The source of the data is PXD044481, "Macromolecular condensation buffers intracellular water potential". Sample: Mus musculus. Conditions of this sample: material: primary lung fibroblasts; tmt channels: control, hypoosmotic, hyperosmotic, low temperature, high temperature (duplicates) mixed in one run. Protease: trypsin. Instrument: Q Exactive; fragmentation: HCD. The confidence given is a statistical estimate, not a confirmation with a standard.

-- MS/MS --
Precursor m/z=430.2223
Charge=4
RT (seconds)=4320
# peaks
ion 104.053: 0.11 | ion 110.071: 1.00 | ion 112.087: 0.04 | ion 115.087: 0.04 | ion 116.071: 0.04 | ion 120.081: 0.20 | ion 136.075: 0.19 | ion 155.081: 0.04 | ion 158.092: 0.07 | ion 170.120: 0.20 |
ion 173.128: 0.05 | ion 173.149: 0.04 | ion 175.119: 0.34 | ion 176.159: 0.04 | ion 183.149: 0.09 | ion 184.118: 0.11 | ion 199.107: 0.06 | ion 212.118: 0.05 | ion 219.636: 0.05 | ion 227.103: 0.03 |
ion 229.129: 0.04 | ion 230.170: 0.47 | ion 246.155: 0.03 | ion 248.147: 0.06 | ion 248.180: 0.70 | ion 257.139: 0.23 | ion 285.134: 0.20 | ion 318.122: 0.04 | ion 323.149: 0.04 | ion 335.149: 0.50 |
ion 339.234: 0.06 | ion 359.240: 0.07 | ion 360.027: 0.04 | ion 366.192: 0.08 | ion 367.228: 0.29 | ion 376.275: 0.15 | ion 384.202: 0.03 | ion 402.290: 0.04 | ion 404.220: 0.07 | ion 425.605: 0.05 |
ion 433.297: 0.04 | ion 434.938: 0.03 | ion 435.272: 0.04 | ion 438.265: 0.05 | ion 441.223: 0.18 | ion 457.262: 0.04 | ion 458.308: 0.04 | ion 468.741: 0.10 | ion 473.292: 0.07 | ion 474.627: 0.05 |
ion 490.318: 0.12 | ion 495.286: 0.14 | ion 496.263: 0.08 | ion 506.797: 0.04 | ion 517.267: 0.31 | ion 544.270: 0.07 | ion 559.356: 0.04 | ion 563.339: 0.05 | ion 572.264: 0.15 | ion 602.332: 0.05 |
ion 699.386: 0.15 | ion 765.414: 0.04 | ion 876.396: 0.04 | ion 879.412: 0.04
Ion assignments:
* 175.119 = y1 +R
* 335.149 = y2 +C(cam)
* 404.220 = y4^2 +K(tmt)D
* 468.741 = y5^2 +E
* 517.267 = y6^2 +P
* 285.134 = b2 +HF
* 384.202 = b3 +V
* 441.223 = b4 +G
* 572.264 = b5 +M
* 158.092 = y1-NH3
* 318.122 = y2-NH3
* 366.192 = b3-H2O
* 257.139 = a2
* 544.270 = a5
* 199.107 = internal PE-CO
* 227.103 = internal PE
* 473.292 = internal K(tmt)D
* 602.332 = internal EK(tmt)D
* 699.386 = internal PEK(tmt)D
* 104.053 = imm M
* 110.071 = imm H
* 112.087 = imm R-NH3
* 120.081 = imm F
* 230.170 = whole tag
Top candidate: HFVGMLPEK(tmt)DC(cam)R
ID confidence: confident, 99%
Not ruled out: -
Molecular formula: C72[13C]4H121N20[15N]O20S2 | Monoisotopic mass: 1716.8643 Da | Precursor error: -2.4 ppm | Explained intensity: 57% | Bonds covered: 9 of 11 | From protein: Destrin (Dstn, Q9R0P5) | Protein positions: 70-81 | Precursor neutral mass: 1716.860 Da